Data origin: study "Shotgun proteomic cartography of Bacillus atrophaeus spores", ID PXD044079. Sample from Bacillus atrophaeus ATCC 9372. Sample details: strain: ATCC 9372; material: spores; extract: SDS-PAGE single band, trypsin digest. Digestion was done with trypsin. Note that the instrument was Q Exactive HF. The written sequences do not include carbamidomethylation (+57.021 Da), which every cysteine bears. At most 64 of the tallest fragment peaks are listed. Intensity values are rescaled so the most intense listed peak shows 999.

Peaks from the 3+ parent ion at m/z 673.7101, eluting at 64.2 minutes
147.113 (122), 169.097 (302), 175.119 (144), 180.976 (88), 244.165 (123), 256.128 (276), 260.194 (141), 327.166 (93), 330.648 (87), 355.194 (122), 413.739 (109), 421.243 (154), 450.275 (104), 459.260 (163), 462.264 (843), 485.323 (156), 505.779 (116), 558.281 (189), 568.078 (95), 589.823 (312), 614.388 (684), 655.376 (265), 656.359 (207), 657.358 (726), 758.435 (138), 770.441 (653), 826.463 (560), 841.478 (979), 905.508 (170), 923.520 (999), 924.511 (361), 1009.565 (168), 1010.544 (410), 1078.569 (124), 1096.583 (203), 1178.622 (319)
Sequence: KGDTVGVIAPASPPDPEKLK
Match confidence: very high, 99%
PTMs: none
Chemical formula: C90H151N23O29
Calculated mass: 2018.1048 Da
Precursor mass error: +1.8 ppm
Intensity explained: 78%
Backbone bonds with an ion: 10 of 19
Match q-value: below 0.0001
Peak annotations: {"147.11": "y1", "169.10": "b2-NH3", "256.13": "int(PAS)", "260.19": "y2", "327.17": "int(APAS)", "355.19": "int(PEK)", "413.74": "y7^2+", "421.24": "b9^2+", "462.26": "y8^2+", "505.78": "y9^2+", "558.28": "b6", "589.82": "y11^2+", "614.39": "y5", "657.36": "b7", "770.44": "b8", "826.46": "y7", "841.48": "b9", "905.51": "y8-H2O", "923.52": "y8", "1009.57": "b11", "1010.54": "y9", "1096.58": "b12"}